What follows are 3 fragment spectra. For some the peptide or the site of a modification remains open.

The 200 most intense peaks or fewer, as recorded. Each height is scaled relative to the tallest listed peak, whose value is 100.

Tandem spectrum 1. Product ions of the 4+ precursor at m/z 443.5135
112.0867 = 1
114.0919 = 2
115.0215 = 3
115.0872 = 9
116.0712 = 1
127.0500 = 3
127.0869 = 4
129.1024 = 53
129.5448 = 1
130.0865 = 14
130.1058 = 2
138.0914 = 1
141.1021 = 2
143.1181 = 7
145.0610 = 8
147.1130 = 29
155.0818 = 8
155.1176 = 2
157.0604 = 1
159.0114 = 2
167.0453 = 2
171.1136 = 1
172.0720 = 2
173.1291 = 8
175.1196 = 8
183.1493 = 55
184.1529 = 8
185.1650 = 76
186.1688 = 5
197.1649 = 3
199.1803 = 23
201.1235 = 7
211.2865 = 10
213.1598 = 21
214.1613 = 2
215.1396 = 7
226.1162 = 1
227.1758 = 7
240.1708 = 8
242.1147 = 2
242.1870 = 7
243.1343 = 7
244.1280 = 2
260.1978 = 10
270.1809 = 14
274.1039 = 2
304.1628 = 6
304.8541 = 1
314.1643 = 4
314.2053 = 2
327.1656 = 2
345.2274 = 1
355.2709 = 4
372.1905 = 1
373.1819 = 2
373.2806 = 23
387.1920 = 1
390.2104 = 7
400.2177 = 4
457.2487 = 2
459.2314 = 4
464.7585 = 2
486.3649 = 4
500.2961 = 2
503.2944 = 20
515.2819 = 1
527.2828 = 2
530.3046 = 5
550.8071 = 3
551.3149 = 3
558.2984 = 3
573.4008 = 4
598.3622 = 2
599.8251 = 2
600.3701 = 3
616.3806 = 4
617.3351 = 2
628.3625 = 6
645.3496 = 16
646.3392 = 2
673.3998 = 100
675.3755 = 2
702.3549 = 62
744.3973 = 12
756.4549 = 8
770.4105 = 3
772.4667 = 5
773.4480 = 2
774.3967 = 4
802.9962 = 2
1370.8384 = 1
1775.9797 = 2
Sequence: KLSEGIKN(+0.98)GVGNSILIK 0.90
Chemical formula: C78H139N21O25
Monoisotopic mass: 1770.0251 Da
Source protein: Enolase (eno, P37869)
Assignments:
129.1024,y1-H2O
147.1130,y1
373.2806,y3
130.0865,y1-NH3
260.1978,y2
756.4549,b7
242.1870,b2
628.3625,b6
486.3649,y4
400.2177,b12(3+)
355.2709,y3-H2O
573.4008,y5
600.3701,a6
599.8251,b12(2+)
130.1058,y1-H2O isotope
464.7585,b9(2+)
515.2819,b5

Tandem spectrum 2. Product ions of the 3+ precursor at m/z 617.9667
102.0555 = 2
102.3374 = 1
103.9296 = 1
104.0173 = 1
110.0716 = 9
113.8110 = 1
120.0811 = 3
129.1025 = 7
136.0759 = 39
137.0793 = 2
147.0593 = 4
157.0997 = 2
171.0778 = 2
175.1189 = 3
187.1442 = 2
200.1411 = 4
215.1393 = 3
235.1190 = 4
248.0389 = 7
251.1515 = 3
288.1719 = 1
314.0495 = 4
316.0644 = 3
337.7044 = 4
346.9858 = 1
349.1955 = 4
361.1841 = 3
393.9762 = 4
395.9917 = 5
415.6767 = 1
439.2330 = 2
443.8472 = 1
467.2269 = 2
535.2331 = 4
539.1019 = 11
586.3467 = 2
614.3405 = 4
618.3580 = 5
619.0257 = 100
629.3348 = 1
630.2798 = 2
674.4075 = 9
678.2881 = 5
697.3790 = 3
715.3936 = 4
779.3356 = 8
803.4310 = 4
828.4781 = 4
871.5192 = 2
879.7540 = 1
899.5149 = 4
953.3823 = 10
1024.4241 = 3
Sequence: MRVNITLAC[+71.0371]TE[+14.0157]C[+71.0371]GER 0.40
Assignments:
953.3823,y7
779.3356,y6
678.2881,y5
535.2331,y4
899.5149,b8
349.1955,b6-H2O(2+)
828.4781,b7
614.3405,b5
715.3936,b6
361.1841,y3
175.1189,y1
697.3790,b6-H2O
1024.4241,y8
586.3467,a5
102.0555,immonium E
871.5192,a8

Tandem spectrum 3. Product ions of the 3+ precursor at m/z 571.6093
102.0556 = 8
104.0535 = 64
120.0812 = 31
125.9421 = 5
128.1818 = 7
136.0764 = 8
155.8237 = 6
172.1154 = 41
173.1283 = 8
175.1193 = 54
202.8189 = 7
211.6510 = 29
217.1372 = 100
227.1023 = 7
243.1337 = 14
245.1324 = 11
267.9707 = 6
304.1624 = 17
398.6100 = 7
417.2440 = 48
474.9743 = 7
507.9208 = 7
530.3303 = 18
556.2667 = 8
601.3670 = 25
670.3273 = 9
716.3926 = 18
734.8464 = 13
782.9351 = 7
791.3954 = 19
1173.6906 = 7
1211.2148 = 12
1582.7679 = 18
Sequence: MLEDLPEFDALLER + a sodium ion in place of a proton (+21.982 Da) (site open) 0.90
Source protein: Carboxypeptidase 1 (ypwA, P50848)
Assignments:
217.1372,a2
104.0535,immonium M
175.1193,y1
417.2440,y3
120.0812,immonium F
601.3670,y5
791.3954,y13(2+)
716.3926,y6
530.3303,y4
304.1624,y2
243.1337,LE internal
734.8464,y12(2+)
245.1324,b2
670.3273,y11(2+)
102.0556,immonium E
556.2667,y9(2+)

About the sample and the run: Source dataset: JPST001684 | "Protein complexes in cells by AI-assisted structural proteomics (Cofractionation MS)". The sample under study is from Bacillus subtilis subsp. subtilis str. 168. Digestion was done with trypsin. The mass spectrometer used for acquisition was Q Exactive.